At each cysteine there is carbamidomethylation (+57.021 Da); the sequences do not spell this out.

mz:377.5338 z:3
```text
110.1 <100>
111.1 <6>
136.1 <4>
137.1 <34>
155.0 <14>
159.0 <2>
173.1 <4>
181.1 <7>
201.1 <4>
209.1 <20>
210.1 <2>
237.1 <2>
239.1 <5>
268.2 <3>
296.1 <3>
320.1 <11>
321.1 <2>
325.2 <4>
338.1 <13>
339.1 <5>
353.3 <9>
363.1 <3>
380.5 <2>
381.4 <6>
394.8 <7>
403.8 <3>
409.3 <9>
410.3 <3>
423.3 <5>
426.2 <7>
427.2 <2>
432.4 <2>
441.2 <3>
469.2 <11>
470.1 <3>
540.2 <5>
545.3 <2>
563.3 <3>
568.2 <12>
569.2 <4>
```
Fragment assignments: 110.1 imm H, 137.1 y1-H2O+, 155.0 y1+, 181.1 a2+, 209.1 b2+, 268.2 y2+, 320.1 b3-H2O+, 325.2 y3+, 338.1 b3+, 353.3 b6++, 409.3 y4-NH3+, 410.3 y4-NH3+ iso1, 426.2 y4+, 427.2 y4+ iso1, 469.2 b4+, 470.1 b4+ iso1, 563.3 y5+, 568.2 b5+, 569.2 b5+ iso1
Shortlist: {"HAEMVHTGLK(+8)": "99%"}
PTMs: a heavy SILAC label on K10
Elemental formula: C42[13C]6H79N13[15N]2O14S
Calculated mass: 1129.5794 Da
Share of listed intensity explained: 77%
Organism: Homo sapiens
Order not shown by the fragments: H1-A2

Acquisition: The sample is from Homo sapiens. The measurements were made on Orbitrap Fusion. Low-resolution MS/MS; allow 0.5 m/z on fragment masses.